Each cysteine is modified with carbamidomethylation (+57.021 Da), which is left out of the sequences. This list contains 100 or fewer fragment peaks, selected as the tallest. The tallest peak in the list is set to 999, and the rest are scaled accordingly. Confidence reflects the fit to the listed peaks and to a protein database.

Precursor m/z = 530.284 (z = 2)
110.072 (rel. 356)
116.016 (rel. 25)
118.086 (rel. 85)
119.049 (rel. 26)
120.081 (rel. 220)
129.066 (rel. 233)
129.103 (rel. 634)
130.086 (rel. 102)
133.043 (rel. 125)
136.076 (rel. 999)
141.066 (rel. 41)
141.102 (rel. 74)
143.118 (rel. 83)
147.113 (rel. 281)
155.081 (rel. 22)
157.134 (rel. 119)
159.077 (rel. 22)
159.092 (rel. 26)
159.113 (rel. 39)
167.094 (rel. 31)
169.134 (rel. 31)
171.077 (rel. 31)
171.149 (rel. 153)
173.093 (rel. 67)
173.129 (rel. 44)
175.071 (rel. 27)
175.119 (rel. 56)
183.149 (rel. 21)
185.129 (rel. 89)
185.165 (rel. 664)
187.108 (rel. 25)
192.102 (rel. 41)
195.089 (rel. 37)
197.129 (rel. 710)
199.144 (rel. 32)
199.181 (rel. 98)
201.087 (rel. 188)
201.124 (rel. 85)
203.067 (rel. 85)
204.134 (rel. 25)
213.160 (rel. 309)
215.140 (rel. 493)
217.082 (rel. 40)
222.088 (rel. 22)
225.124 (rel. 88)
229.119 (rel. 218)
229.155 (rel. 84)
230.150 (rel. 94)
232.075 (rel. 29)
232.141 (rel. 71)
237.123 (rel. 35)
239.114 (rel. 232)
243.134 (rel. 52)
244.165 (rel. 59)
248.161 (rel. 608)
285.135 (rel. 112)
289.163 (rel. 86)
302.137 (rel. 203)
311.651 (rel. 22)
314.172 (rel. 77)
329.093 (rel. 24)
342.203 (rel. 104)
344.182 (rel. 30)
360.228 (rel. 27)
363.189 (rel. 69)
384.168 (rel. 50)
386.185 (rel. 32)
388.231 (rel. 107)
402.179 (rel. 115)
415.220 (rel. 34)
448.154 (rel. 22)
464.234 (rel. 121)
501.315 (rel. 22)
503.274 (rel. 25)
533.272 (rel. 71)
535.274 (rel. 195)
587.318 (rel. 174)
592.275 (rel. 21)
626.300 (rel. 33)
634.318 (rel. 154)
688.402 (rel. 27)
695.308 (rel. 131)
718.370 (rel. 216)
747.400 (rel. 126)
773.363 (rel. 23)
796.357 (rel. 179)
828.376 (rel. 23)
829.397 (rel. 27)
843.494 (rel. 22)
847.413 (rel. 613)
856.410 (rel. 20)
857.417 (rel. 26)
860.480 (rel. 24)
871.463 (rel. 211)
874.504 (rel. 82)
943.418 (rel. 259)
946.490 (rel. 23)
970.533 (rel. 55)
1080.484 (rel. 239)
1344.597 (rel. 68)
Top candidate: LVEGCLVGGR [confident, 99%]
PTMs: only the fixed ones
Share of listed intensity explained: 19%
Cleavages seen: 7 of 9
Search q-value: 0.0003
Protein match: NADH dehydrogenase [ubiquinone] flavoprotein 1, mitochondrial (Ndufv1, Q91YT0)
Location: 138-147
Precursor neutral mass: 1058.553 Da
Order not shown by the fragments: L1-V2, G4-C5
Explained peaks:
185.17 a2
847.41 y8
213.16 b2
718.37 y7
133.04 immonium C(cam)
388.23 y4
342.20 b3
289.16 y3
232.14 y2
175.12 y1
829.40 y8-18
501.32 y5

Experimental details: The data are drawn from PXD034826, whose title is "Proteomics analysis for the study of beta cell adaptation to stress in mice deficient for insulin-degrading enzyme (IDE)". The biological source of the sample is Mus musculus. Proteolytic enzyme: trypsin. Recorded on timsTOF. Processing: isotope clusters collapsed and converted to charge 1; other peaks left as measured.